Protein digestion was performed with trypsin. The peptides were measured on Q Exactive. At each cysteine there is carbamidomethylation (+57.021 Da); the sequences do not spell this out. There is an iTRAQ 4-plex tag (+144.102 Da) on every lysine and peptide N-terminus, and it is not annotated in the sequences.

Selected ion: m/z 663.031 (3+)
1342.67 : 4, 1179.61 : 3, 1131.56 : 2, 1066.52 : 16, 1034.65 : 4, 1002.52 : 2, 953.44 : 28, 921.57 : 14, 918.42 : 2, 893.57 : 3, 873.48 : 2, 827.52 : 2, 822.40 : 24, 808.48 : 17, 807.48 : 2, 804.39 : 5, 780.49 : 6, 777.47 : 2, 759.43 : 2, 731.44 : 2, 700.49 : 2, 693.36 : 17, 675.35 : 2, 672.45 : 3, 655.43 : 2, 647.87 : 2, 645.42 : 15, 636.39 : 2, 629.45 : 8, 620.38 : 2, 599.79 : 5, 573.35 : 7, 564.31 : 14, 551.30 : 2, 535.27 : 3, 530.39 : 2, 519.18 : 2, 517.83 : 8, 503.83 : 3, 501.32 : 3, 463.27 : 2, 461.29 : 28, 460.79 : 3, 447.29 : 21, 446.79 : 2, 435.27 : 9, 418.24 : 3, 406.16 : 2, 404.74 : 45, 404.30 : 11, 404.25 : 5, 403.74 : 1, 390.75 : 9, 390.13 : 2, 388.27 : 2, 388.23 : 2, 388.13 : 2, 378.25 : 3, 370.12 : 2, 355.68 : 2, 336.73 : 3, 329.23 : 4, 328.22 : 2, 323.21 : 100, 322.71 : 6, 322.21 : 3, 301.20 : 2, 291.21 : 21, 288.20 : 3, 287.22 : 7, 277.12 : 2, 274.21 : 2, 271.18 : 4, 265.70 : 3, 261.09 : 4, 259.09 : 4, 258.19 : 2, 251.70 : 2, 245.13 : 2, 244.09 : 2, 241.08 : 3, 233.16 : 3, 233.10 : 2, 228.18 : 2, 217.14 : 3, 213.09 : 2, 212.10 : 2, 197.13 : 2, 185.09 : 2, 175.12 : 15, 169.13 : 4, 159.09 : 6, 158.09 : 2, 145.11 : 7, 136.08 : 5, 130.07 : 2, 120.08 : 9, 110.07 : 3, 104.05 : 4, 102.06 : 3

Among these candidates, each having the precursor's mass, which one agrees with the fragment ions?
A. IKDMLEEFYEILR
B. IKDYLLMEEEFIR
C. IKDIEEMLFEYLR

B, namely IKDYLLMEEEFIR.

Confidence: very strong, 99%
Identified fragments:
mz,ion
102.06,imm E
104.05,imm M
120.08,imm F
136.08,imm Y
145.11,cleaved tag
158.09,y1-NH3
175.12,y1
217.14,internal LM-CO
233.10,internal ME-CO
241.08,internal EE-H2O
245.13,internal LM
258.19,b1
259.09,internal EE
261.09,internal ME
265.70,b2++
271.18,y2-NH3
277.12,internal EF
288.20,y2
323.21,b3++
370.12,internal EEE-H2O
388.13,internal EEE
388.23,internal KD
390.13,internal MEE
404.74,b4++
406.16,internal EEF
418.24,y3-NH3
435.27,y3
461.29,b5++
517.83,b6++
519.18,internal MEEE
530.39,b2
551.30,internal KDY
564.31,y4
645.42,b3
647.87,b8++
675.35,y5-H2O
693.36,y5
780.49,a4
804.39,y6-H2O
808.48,b4
822.40,y6
893.57,a5
921.57,b5
953.44,y7
1034.65,b6
1066.52,y8
1179.61,y9
1342.67,y10